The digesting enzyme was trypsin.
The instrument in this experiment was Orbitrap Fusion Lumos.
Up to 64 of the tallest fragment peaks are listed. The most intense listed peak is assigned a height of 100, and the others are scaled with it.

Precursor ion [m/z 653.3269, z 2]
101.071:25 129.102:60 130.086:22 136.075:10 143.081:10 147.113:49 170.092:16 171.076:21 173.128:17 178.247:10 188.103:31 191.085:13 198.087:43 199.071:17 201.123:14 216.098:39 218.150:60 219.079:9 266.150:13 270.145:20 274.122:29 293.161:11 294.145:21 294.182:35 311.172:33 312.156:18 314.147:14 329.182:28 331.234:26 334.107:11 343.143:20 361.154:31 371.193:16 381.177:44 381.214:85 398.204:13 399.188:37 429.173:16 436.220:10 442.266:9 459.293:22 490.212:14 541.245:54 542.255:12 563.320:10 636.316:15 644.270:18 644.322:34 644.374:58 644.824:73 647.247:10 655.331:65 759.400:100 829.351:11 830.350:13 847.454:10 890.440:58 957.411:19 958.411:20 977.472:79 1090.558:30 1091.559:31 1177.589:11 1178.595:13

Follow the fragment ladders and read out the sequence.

Precursor at m/z 653.3269 and 2+, hence neutral mass 1304.639 Da.

y series, read from the C-terminus, starting from water plus a proton (19.018):
y1 147.113: +128.095 = K
y2 218.150: +71.037 = A
y3 331.234: +113.084 = L/I
y4 459.293: +128.059 = Q
y6 644.374: +185.081 = maybe A + N, or G + Q; order not shown
y7 759.400: +115.026 = D
y8 890.440: +131.040 = M
y9 977.472: +87.032 = S
y10 1090.558: +113.086 = L/I
y11 1177.589: +87.031 = S
From the last y ion to the intact peptide (MH+): 128.06 = Q

The b ions, taken from the N-terminus, build up from a proton (1.007):
b2 216.098: +215.091 = maybe N + T, or Q + S; order not shown
b3 329.182: +113.084 = L/I

The steps fix QSLSMD{185.081}QLAK, where a mass stands for residues that they leave open. I and L are not distinguished.

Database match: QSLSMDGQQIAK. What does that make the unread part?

GQ weighs 185.080, for the gap of 185.081.
Calculated mass 1304.639 Da; observed 1304.639 Da.

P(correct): 99%
Fragment annotation: 759.400: y(7), 977.472: y(9), 129.102: y(1)-H2O, 218.150: y(2), 644.374: y(6), 890.440: y(8), 147.113: y(1), 198.087: b(2)-H2O, 216.098: b(2), 399.188: b(4)-NH3, 644.322: parent-H2O 2+, 311.172: b(3)-H2O, 188.103: a(2), 1091.559: y(10) iso1, 1090.558: y(10), 329.182: b(3), 331.234: y(3), 101.071: a(1), 130.086: y(1)-NH3, 459.293: y(4), 958.411: b(9)-H2O iso1, 957.411: b(9)-H2O, 312.156: b(3)-NH3, 644.270: b(6)-H2O, 199.071: b(2)-NH3, 429.173: int DGQQ, 201.123: y(2)-NH3, 314.147: int GQQ, 1178.595: y(11) iso1, 398.204: b(4)-H2O, 191.085: int SM-CO, 829.351: b(8)-H2O, 1177.589: y(11), 334.107: int SMD, 219.079: int SM, 442.266: y(4)-NH3